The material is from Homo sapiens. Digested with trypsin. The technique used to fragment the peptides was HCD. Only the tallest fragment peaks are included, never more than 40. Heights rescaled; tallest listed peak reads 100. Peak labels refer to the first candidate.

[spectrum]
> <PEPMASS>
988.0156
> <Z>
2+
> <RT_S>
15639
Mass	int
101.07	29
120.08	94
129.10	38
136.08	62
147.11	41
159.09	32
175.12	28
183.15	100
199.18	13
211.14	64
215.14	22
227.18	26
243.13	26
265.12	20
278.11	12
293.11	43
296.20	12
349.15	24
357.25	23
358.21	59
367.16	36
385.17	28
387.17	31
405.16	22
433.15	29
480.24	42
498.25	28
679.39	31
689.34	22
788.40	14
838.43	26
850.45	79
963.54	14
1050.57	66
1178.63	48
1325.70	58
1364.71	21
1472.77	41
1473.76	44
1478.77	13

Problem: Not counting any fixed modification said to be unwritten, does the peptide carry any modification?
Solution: The answer is no.

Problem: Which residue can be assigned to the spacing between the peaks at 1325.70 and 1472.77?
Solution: The gap equals 147.07 and corresponds to phenylalanine (F), which has a residue mass of 147.07.

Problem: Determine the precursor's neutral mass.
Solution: The calculation (m/z − 1.00728) × 2 returns 1974.017 Da.

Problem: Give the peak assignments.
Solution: 175.12 -> y1 | 679.39 -> y5 | 850.45 -> y7 | 963.54 -> y8 | 1050.57 -> y9 | 1178.63 -> y10 | 1325.70 -> y11 | 1472.77 -> y12 | 293.11 -> b2 | 265.12 -> a2 | 183.15 -> PI-CO internal | 211.14 -> PI internal | 358.21 -> PIF internal | 101.07 -> imm. Q | 120.08 -> imm. F | 136.08 -> imm. Y | 1473.76 -> y12 isotope

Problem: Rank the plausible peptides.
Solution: YEPIFFQSIGNPFIFR
Confidence: strong, 90%

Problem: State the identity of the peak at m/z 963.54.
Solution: The signal at m/z 963.54 is annotated y8: the last 8 residues (IGNPFIFR), charge 1+.